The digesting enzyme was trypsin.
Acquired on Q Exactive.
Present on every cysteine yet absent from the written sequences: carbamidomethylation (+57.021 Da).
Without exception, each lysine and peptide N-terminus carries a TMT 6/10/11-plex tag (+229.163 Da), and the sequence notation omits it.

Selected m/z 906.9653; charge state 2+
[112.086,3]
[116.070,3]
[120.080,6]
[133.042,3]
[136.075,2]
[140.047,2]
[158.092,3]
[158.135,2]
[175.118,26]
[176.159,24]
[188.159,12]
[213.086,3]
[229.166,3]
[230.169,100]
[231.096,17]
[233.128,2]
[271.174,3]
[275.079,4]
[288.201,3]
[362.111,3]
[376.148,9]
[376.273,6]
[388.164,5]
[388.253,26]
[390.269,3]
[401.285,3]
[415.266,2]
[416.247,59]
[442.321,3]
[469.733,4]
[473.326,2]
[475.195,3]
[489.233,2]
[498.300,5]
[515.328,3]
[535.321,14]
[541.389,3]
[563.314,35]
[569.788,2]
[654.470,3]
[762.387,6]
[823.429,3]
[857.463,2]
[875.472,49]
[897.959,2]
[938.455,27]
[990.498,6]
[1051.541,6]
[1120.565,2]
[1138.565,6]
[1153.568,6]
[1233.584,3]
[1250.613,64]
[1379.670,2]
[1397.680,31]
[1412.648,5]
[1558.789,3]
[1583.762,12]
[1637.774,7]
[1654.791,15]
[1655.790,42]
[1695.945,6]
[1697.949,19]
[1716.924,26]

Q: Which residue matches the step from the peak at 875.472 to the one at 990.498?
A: It works out to 115.026, which fits aspartate (D) (residue mass 115.027).

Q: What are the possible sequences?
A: WFPYDISCNLIR, 0.99

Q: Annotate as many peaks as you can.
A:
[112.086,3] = imm. R-17
[116.070,3] = n/a
[120.080,6] = imm. F
[133.042,3] = imm. C(cam)
[136.075,2] = imm. Y
[140.047,2] = n/a
[158.092,3] = y1-17
[158.135,2] = n/a
[175.118,26] = y1
[176.159,24] = n/a
[188.159,12] = n/a
[213.086,3] = n/a
[229.166,3] = n/a
[230.169,100] = whole tag
[231.096,17] = n/a
[233.128,2] = n/a
[271.174,3] = y2-17
[275.079,4] = int. CN
[288.201,3] = y2
[362.111,3] = int. SCN
[376.148,9] = int. PYD
[376.273,6] = n/a
[388.164,5] = int. CNL
[388.253,26] = a1
[390.269,3] = n/a
[401.285,3] = y3
[415.266,2] = n/a
[416.247,59] = b1
[442.321,3] = n/a
[469.733,4] = n/a
[473.326,2] = n/a
[475.195,3] = int. ISCN
[489.233,2] = int. PYDI
[498.300,5] = y4-17
[515.328,3] = y4
[535.321,14] = a2
[541.389,3] = n/a
[563.314,35] = b2
[569.788,2] = n/a
[654.470,3] = n/a
[762.387,6] = y6
[823.429,3] = b4
[857.463,2] = y7-18
[875.472,49] = y7
[897.959,2] = prec-18(2+)
[938.455,27] = b5
[990.498,6] = y8
[1051.541,6] = b6
[1120.565,2] = b7-18
[1138.565,6] = b7
[1153.568,6] = y9
[1233.584,3] = y10-17
[1250.613,64] = y10
[1379.670,2] = y11-18
[1397.680,31] = y11
[1412.648,5] = b9
[1558.789,3] = n/a
[1583.762,12] = n/a
[1637.774,7] = n/a
[1654.791,15] = n/a
[1655.790,42] = n/a
[1695.945,6] = n/a
[1697.949,19] = n/a
[1716.924,26] = n/a